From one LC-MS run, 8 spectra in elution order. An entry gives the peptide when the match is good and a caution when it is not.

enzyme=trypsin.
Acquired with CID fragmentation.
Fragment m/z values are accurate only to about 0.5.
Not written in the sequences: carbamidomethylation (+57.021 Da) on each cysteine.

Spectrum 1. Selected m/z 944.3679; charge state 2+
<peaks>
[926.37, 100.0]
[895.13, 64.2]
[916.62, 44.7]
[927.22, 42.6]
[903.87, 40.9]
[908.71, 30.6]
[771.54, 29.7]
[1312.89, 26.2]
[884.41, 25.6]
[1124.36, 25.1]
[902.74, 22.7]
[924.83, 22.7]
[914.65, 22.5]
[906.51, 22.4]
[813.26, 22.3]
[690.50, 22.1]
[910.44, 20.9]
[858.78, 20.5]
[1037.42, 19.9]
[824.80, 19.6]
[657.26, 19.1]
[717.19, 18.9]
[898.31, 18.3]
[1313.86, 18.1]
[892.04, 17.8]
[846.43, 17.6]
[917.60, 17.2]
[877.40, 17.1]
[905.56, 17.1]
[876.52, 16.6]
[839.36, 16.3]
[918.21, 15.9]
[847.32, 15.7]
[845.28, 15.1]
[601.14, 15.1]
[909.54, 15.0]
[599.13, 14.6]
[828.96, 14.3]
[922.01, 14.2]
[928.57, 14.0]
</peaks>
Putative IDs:
  GGGGGGGGCFSCGESGHFSR as its M+1 isotope (0.55)
Observed mass: 1886.721 Da (M+1 peak)
Fragment assignments:
<peaks>
[926.37, 100.0] (?)
[895.13, 64.2] (?)
[916.62, 44.7] (?)
[927.22, 42.6] (?)
[903.87, 40.9] (?)
[908.71, 30.6] (?)
[771.54, 29.7] (?)
[1312.89, 26.2] (?)
[884.41, 25.6] (?)
[1124.36, 25.1] (?)
[902.74, 22.7] (?)
[924.83, 22.7] (?)
[914.65, 22.5] (?)
[906.51, 22.4] (?)
[813.26, 22.3] (?)
[690.50, 22.1] (y6)
[910.44, 20.9] (?)
[858.78, 20.5] (?)
[1037.42, 19.9] (?)
[824.80, 19.6] (?)
[657.26, 19.1] (?)
[717.19, 18.9] (?)
[898.31, 18.3] (?)
[1313.86, 18.1] (?)
[892.04, 17.8] (?)
[846.43, 17.6] (?)
[917.60, 17.2] (?)
[877.40, 17.1] (?)
[905.56, 17.1] (?)
[876.52, 16.6] (y8)
[839.36, 16.3] (?)
[918.21, 15.9] (?)
[847.32, 15.7] (?)
[845.28, 15.1] (?)
[601.14, 15.1] (?)
[909.54, 15.0] (?)
[599.13, 14.6] (b9-H2O)
[828.96, 14.3] (?)
[922.01, 14.2] (?)
[928.57, 14.0] (?)
</peaks>

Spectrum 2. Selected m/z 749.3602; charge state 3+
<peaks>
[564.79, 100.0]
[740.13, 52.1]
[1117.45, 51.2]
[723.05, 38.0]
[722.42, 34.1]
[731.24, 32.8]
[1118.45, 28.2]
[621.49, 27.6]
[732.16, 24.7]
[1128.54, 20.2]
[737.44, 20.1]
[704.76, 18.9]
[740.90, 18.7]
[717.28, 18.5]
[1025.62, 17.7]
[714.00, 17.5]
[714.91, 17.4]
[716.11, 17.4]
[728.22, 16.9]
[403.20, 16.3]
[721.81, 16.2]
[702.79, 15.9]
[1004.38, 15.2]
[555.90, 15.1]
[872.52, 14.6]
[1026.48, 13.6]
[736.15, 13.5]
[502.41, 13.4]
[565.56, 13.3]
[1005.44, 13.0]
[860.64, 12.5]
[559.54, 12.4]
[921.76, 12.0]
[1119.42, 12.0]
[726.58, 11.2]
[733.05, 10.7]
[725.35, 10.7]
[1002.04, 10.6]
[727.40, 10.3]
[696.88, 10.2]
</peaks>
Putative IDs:
  NEPEEELYIPDTVDVVGGNR as its M+1 isotope (0.90)
Modifications: none
Calculated monoisotopic mass: 2244.0546 Da
Matched intensity: 38%
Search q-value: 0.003
Observed mass: 2245.059 Da (M+1 peak)
Fragment assignments:
<peaks>
[564.79, 100.0] (y11++)
[740.13, 52.1] (?)
[1117.45, 51.2] (b9)
[723.05, 38.0] (?)
[722.42, 34.1] (?)
[731.24, 32.8] (?)
[1118.45, 28.2] (b9 13C)
[621.49, 27.6] (y12++)
[732.16, 24.7] (?)
[1128.54, 20.2] (y11)
[737.44, 20.1] (?)
[704.76, 18.9] (?)
[740.90, 18.7] (?)
[717.28, 18.5] (?)
[1025.62, 17.7] (?)
[714.00, 17.5] (?)
[714.91, 17.4] (?)
[716.11, 17.4] (?)
[728.22, 16.9] (b6)
[403.20, 16.3] (y4)
[721.81, 16.2] (?)
[702.79, 15.9] (y13++)
[1004.38, 15.2] (b8)
[555.90, 15.1] (y11-H2O++)
[872.52, 14.6] (b15++)
[1026.48, 13.6] (?)
[736.15, 13.5] (?)
[502.41, 13.4] (?)
[565.56, 13.3] (?)
[1005.44, 13.0] (?)
[860.64, 12.5] (?)
[559.54, 12.4] (?)
[921.76, 12.0] (?)
[1119.42, 12.0] (?)
[726.58, 11.2] (?)
[733.05, 10.7] (?)
[725.35, 10.7] (?)
[1002.04, 10.6] (?)
[727.40, 10.3] (?)
[696.88, 10.2] (?)
</peaks>

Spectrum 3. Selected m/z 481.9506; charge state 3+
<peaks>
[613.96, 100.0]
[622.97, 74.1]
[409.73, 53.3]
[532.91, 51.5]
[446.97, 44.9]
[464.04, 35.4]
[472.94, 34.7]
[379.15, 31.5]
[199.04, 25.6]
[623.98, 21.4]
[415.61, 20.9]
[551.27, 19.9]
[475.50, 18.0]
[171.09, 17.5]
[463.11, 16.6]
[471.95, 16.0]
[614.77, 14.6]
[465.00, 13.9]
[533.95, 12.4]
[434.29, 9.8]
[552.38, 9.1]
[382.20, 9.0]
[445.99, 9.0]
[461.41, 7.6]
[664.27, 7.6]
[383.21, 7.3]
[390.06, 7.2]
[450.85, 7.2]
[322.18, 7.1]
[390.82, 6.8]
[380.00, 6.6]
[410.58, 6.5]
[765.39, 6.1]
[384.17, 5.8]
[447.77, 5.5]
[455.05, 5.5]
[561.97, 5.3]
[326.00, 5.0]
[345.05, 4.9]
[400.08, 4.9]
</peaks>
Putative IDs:
  VVPADVVVLATGFR as its M+1 isotope (0.75)
Observed mass: 1442.830 Da (M+1 peak)
Fragment assignments:
<peaks>
[613.96, 100.0] (y12-H2O++)
[622.97, 74.1] (y12++)
[409.73, 53.3] (?)
[532.91, 51.5] (b11++)
[446.97, 44.9] (b9++)
[464.04, 35.4] (?)
[472.94, 34.7] (?)
[379.15, 31.5] (y3)
[199.04, 25.6] (b2)
[623.98, 21.4] (?)
[415.61, 20.9] (?)
[551.27, 19.9] (y5)
[475.50, 18.0] (precursor-H2O+++)
[171.09, 17.5] (a2)
[463.11, 16.6] (y4-NH3)
[471.95, 16.0] (?)
[614.77, 14.6] (?)
[465.00, 13.9] (?)
[533.95, 12.4] (?)
[434.29, 9.8] (?)
[552.38, 9.1] (y5 13C)
[382.20, 9.0] (y7++)
[445.99, 9.0] (?)
[461.41, 7.6] (?)
[664.27, 7.6] (y6)
[383.21, 7.3] (?)
[390.06, 7.2] (?)
[450.85, 7.2] (?)
[322.18, 7.1] (y2)
[390.82, 6.8] (?)
[380.00, 6.6] (y3 13C)
[410.58, 6.5] (?)
[765.39, 6.1] (?)
[384.17, 5.8] (?)
[447.77, 5.5] (?)
[455.05, 5.5] (?)
[561.97, 5.3] (?)
[326.00, 5.0] (?)
[345.05, 4.9] (?)
[400.08, 4.9] (?)
</peaks>

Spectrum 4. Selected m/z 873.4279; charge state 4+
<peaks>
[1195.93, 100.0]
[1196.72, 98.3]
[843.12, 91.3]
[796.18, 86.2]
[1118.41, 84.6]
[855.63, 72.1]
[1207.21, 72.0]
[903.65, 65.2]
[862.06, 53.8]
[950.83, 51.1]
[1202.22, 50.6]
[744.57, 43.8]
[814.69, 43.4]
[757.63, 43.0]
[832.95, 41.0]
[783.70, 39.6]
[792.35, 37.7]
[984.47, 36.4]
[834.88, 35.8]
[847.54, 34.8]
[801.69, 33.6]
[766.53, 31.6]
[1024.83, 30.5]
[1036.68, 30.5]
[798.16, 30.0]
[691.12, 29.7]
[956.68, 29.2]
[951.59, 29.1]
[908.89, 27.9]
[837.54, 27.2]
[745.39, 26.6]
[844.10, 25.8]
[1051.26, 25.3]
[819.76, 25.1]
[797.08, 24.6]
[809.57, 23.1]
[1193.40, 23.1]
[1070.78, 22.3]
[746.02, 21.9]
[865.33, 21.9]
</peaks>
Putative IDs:
  NPESLPFDEILYCNIGNPHSLGQQPVTFFR as its M+1 isotope (0.85)
Modifications: only the fixed ones
Calculated monoisotopic mass: 3488.6823 Da
Matched intensity: 23%
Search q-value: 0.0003
Observed mass: 3489.682 Da (M+1 peak)
Fragment assignments:
<peaks>
[1195.93, 100.0] (?)
[1196.72, 98.3] (?)
[843.12, 91.3] (y15++)
[796.18, 86.2] (?)
[1118.41, 84.6] (y19++)
[855.63, 72.1] (?)
[1207.21, 72.0] (?)
[903.65, 65.2] (b15++)
[862.06, 53.8] (?)
[950.83, 51.1] (?)
[1202.22, 50.6] (?)
[744.57, 43.8] (?)
[814.69, 43.4] (?)
[757.63, 43.0] (?)
[832.95, 41.0] (?)
[783.70, 39.6] (y20+++)
[792.35, 37.7] (?)
[984.47, 36.4] (?)
[834.88, 35.8] (?)
[847.54, 34.8] (?)
[801.69, 33.6] (?)
[766.53, 31.6] (y6)
[1024.83, 30.5] (?)
[1036.68, 30.5] (y18++)
[798.16, 30.0] (?)
[691.12, 29.7] (?)
[956.68, 29.2] (y17++)
[951.59, 29.1] (?)
[908.89, 27.9] (?)
[837.54, 27.2] (?)
[745.39, 26.6] (?)
[844.10, 25.8] (?)
[1051.26, 25.3] (?)
[819.76, 25.1] (?)
[797.08, 24.6] (?)
[809.57, 23.1] (?)
[1193.40, 23.1] (?)
[1070.78, 22.3] (?)
[746.02, 21.9] (y19+++)
[865.33, 21.9] (?)
</peaks>

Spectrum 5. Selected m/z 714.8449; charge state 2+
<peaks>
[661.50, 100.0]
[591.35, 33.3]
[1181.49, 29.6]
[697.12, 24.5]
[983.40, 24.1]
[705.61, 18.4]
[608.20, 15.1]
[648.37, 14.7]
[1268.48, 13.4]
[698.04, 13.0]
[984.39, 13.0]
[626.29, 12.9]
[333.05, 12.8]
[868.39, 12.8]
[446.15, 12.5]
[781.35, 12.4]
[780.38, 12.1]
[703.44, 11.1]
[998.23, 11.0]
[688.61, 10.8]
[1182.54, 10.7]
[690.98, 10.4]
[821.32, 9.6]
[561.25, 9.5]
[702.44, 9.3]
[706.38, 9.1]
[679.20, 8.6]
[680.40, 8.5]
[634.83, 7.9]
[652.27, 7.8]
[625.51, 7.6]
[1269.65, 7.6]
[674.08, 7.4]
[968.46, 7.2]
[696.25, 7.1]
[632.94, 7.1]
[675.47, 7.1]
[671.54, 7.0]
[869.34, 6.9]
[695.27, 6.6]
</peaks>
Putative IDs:
  NFAIDFLM[Oxidation]GGVSAA (0.50)
  NFALDFLM[Oxidation]GGVSAA (0.50)
Observed mass: 1427.675 Da
Fragment assignments (first sequence):
<peaks>
[661.50, 100.0] (?)
[591.35, 33.3] (?)
[1181.49, 29.6] (b11)
[697.12, 24.5] (?)
[983.40, 24.1] (y10)
[705.61, 18.4] (precursor-H2O++)
[608.20, 15.1] (y7)
[648.37, 14.7] (?)
[1268.48, 13.4] (b12)
[698.04, 13.0] (?)
[984.39, 13.0] (y10 13C)
[626.29, 12.9] (?)
[333.05, 12.8] (b3)
[868.39, 12.8] (y9)
[446.15, 12.5] (b4)
[781.35, 12.4] (?)
[780.38, 12.1] (?)
[703.44, 11.1] (?)
[998.23, 11.0] (?)
[688.61, 10.8] (?)
[1182.54, 10.7] (b11 13C)
[690.98, 10.4] (?)
[821.32, 9.6] (b7)
[561.25, 9.5] (b5)
[702.44, 9.3] (?)
[706.38, 9.1] (?)
[679.20, 8.6] (?)
[680.40, 8.5] (?)
[634.83, 7.9] (?)
[652.27, 7.8] (?)
[625.51, 7.6] (?)
[1269.65, 7.6] (b12 13C)
[674.08, 7.4] (?)
[968.46, 7.2] (b8)
[696.25, 7.1] (?)
[632.94, 7.1] (?)
[675.47, 7.1] (?)
[671.54, 7.0] (?)
[869.34, 6.9] (y9 13C)
[695.27, 6.6] (?)
</peaks>

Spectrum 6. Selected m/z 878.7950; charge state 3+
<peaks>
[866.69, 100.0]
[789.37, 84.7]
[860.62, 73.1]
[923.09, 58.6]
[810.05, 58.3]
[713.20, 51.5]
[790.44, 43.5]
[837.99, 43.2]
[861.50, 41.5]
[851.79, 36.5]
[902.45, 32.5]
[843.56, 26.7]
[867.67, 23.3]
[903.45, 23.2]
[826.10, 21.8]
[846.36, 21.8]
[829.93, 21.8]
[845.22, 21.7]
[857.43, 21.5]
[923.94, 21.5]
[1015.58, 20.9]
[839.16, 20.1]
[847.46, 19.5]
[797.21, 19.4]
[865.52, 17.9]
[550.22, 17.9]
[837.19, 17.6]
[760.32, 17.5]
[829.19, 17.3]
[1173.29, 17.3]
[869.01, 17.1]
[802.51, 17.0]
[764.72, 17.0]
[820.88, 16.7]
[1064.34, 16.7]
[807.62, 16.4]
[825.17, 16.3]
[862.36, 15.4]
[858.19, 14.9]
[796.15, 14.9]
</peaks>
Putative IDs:
  ICGFLFEPIQGEAGVIIPPDGYLK as its M+1 isotope (0.60)
Observed mass: 2633.363 Da (M+1 peak)
Fragment assignments:
<peaks>
[866.69, 100.0] (b16++)
[789.37, 84.7] (y7)
[860.62, 73.1] (?)
[923.09, 58.6] (b17++)
[810.05, 58.3] (b15++)
[713.20, 51.5] (?)
[790.44, 43.5] (y7 13C)
[837.99, 43.2] (?)
[861.50, 41.5] (?)
[851.79, 36.5] (?)
[902.45, 32.5] (y8)
[843.56, 26.7] (?)
[867.67, 23.3] (?)
[903.45, 23.2] (y8 13C)
[826.10, 21.8] (?)
[846.36, 21.8] (?)
[829.93, 21.8] (?)
[845.22, 21.7] (?)
[857.43, 21.5] (b16-H2O++)
[923.94, 21.5] (?)
[1015.58, 20.9] (y9)
[839.16, 20.1] (?)
[847.46, 19.5] (?)
[797.21, 19.4] (?)
[865.52, 17.9] (?)
[550.22, 17.9] (?)
[837.19, 17.6] (?)
[760.32, 17.5] (b14++)
[829.19, 17.3] (?)
[1173.29, 17.3] (?)
[869.01, 17.1] (?)
[802.51, 17.0] (?)
[764.72, 17.0] (?)
[820.88, 16.7] (?)
[1064.34, 16.7] (?)
[807.62, 16.4] (?)
[825.17, 16.3] (?)
[862.36, 15.4] (?)
[858.19, 14.9] (?)
[796.15, 14.9] (?)
</peaks>

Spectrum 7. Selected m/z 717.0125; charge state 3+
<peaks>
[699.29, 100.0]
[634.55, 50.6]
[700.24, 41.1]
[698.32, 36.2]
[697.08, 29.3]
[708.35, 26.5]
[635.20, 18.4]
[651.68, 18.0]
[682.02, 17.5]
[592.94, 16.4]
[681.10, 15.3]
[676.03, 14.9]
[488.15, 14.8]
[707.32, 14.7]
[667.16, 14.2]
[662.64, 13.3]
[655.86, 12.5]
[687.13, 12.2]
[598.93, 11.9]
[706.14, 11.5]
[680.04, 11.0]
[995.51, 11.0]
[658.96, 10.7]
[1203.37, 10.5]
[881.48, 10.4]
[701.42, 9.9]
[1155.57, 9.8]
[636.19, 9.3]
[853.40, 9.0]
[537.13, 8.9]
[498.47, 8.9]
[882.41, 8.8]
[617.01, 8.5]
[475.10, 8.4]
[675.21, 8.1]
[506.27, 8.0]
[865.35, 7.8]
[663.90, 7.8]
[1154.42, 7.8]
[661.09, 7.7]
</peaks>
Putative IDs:
  N[Deamidated]LQDIIAILGM[Oxidation]DELSEDDK (0.60)
  NLQ[Deamidated]DIIAILGM[Oxidation]DELSEDDK (0.20)
Observed mass: 2148.016 Da
Fragment assignments (first sequence):
<peaks>
[699.29, 100.0] (?)
[634.55, 50.6] (y11++)
[700.24, 41.1] (?)
[698.32, 36.2] (b6)
[697.08, 29.3] (?)
[708.35, 26.5] (?)
[635.20, 18.4] (?)
[651.68, 18.0] (?)
[682.02, 17.5] (?)
[592.94, 16.4] (y5)
[681.10, 15.3] (?)
[676.03, 14.9] (?)
[488.15, 14.8] (y4-H2O)
[707.32, 14.7] (?)
[667.16, 14.2] (?)
[662.64, 13.3] (?)
[655.86, 12.5] (?)
[687.13, 12.2] (?)
[598.93, 11.9] (?)
[706.14, 11.5] (y6)
[680.04, 11.0] (?)
[995.51, 11.0] (b9)
[658.96, 10.7] (?)
[1203.37, 10.5] (?)
[881.48, 10.4] (?)
[701.42, 9.9] (?)
[1155.57, 9.8] (?)
[636.19, 9.3] (?)
[853.40, 9.0] (?)
[537.13, 8.9] (?)
[498.47, 8.9] (b9++)
[882.41, 8.8] (?)
[617.01, 8.5] (?)
[475.10, 8.4] (?)
[675.21, 8.1] (?)
[506.27, 8.0] (y4)
[865.35, 7.8] (b8-NH3)
[663.90, 7.8] (?)
[1154.42, 7.8] (y10)
[661.09, 7.7] (?)
</peaks>

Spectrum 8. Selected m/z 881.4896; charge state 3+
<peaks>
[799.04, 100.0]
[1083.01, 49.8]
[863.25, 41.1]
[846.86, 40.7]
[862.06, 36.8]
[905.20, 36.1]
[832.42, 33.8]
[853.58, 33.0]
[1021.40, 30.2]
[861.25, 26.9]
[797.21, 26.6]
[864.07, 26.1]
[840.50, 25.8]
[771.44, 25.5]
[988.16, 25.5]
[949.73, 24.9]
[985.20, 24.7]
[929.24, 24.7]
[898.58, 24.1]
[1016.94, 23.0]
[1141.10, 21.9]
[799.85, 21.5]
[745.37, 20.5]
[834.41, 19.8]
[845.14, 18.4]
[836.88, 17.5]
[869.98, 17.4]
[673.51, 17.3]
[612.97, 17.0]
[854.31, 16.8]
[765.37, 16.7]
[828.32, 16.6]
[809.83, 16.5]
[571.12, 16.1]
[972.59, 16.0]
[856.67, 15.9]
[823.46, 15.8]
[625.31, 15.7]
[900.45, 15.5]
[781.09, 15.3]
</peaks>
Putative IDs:
  GQYPILIIAEDIEQEALATLVVNK as its M+2 isotope (0.50)
Observed mass: 2641.447 Da (M+2 peak)
Fragment assignments:
<peaks>
[799.04, 100.0] (?)
[1083.01, 49.8] (?)
[863.25, 41.1] (?)
[846.86, 40.7] (?)
[862.06, 36.8] (?)
[905.20, 36.1] (?)
[832.42, 33.8] (?)
[853.58, 33.0] (?)
[1021.40, 30.2] (?)
[861.25, 26.9] (?)
[797.21, 26.6] (?)
[864.07, 26.1] (?)
[840.50, 25.8] (y8-NH3)
[771.44, 25.5] (?)
[988.16, 25.5] (?)
[949.73, 24.9] (?)
[985.20, 24.7] (y18++)
[929.24, 24.7] (?)
[898.58, 24.1] (b8)
[1016.94, 23.0] (?)
[1141.10, 21.9] (b21++)
[799.85, 21.5] (?)
[745.37, 20.5] (?)
[834.41, 19.8] (?)
[845.14, 18.4] (?)
[836.88, 17.5] (y15++)
[869.98, 17.4] (?)
[673.51, 17.3] (y6)
[612.97, 17.0] (?)
[854.31, 16.8] (?)
[765.37, 16.7] (?)
[828.32, 16.6] (?)
[809.83, 16.5] (?)
[571.12, 16.1] (?)
[972.59, 16.0] (?)
[856.67, 15.9] (?)
[823.46, 15.8] (?)
[625.31, 15.7] (?)
[900.45, 15.5] (?)
[781.09, 15.3] (?)
</peaks>